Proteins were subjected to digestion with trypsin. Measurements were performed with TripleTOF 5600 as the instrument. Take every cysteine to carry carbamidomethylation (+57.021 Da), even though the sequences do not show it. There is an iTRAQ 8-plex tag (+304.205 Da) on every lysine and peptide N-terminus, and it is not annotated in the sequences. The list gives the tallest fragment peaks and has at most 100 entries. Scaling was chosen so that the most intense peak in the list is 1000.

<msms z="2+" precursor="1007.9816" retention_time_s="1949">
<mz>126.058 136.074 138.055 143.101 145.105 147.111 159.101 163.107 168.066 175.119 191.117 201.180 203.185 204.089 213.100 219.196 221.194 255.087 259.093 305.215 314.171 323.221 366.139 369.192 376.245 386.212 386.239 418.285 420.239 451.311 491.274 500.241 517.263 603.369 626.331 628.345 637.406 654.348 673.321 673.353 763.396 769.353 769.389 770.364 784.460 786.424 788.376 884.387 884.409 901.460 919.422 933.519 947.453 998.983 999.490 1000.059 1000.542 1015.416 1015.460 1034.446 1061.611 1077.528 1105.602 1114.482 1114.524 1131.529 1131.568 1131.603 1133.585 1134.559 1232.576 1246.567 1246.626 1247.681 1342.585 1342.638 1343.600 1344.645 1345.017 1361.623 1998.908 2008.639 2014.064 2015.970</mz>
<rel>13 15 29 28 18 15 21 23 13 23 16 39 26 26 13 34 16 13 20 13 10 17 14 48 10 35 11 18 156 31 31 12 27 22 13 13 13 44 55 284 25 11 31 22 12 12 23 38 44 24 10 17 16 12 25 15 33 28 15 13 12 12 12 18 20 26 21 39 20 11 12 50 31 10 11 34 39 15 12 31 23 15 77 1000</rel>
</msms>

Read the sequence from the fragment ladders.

The neutral mass calculated from the precursor m/z 1007.9816 and charge 2+ is 2013.949 Da.

Reading the y ions from the C-terminus, with water plus a proton (19.018) as the start:
y1 175.119: +156.101 = R
y3 386.212: +211.093 = a gap consistent with N + P
y4 517.263: +131.051 = M
y(n) 673.353: +156.090 = a gap consistent with R, or G + V
y(n) 788.376: +115.023 = D
y(n) 901.460: +113.084 = L/I
y(n) 1000.542: +99.082 = V
y(n) 1131.568: +131.026 = M
y(n) 1361.623: +230.055 = a mass that would fit D + D
Going from the last y ion to the whole peptide (MH+): 653.33 = a gap consistent with W + Y, after taking off the terminal +304.21

b series from the N-terminal end, starting value H+ (1.007):
b1 420.239: +419.232 = D with the terminal +304.21
b2 491.274: +71.035 = A
b3 654.348: +163.074 = Y
b5 884.387: +230.039 = a mass that would fit D + D
b6 1015.416: +131.029 = M
b7 1114.482: +99.066 = V

That gives DAY[gap 230.039]MVLD[gap 156.090]M[gap 211.093]R; these steps do not settle the rest. L = Leu or Ile.

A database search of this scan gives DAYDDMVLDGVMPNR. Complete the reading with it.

- DD: calculated 230.054, observed 230.039
- GV: calculated 156.090, observed 156.090
- PN: calculated 211.096, observed 211.093
Total: 2013.944 Da calculated, 2013.949 Da from the precursor.

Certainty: almost certain
Annotated peaks:
y6: 673.353
b1: 420.239
y3-NH3: 369.192
b3: 654.348
y12-H2O: 1343.600
b5: 884.387
y3: 386.212
b9: 1342.638
y9: 1000.542
b2: 491.274
y12: 1361.623
b6: 1015.416
y4: 517.263
parent-H2O^2 13C: 999.490
y8: 901.460
y1: 175.119
y7: 788.376
y7-H2O: 770.364
y10: 1131.568
y10-NH3: 1114.524
b7: 1114.482
immonium Y: 136.074
tag ion: 305.215
parent-H2O^2: 998.983
b4: 769.353